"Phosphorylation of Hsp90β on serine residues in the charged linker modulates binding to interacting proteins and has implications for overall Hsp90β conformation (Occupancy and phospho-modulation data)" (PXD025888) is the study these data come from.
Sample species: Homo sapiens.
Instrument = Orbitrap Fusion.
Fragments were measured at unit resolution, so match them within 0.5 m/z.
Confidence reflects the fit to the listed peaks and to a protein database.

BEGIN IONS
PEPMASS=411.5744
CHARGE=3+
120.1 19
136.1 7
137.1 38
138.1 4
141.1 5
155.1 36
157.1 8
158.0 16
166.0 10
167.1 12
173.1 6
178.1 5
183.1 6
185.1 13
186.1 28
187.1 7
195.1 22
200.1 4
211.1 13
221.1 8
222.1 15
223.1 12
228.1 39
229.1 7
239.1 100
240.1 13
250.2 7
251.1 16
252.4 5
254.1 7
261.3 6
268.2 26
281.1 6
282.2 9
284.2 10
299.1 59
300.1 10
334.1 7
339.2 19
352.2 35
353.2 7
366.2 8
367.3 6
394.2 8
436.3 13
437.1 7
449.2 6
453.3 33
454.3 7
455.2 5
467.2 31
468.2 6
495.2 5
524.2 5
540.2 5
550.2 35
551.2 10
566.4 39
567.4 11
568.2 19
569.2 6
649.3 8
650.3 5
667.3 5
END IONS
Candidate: THIDTVINALK(+8)
ID confidence: 99%
Chemical formula: C48[13C]6H93N13[15N]2O17
Error: -0.2 ppm
Explained intensity: 56%
Taxon: Homo sapiens
Precursor neutral mass: 1231.701 Da
Order not fixed by the main ion series: T1-H2
Peaks accounted for:
b2: 239.1
y5 or y10 2+: 566.4
y1-H2O: 137.1
y1: 155.1
b5-H2O: 550.2
b3: 352.2
y4: 453.3
b4: 467.2
y2: 268.2
y3: 339.2
b5: 568.2
b2 2+: 120.1
y2-NH3: 251.1
a2: 211.1
y4-NH3: 436.3
y5 2+: 284.2
b5-H2O isotope: 551.2
b2-H2O: 221.1
y2-H2O: 250.2
b3 isotope: 353.2
y4 isotope: 454.3
b4 isotope: 468.2
b5 isotope: 569.2
b4-H2O: 449.2
b6: 667.3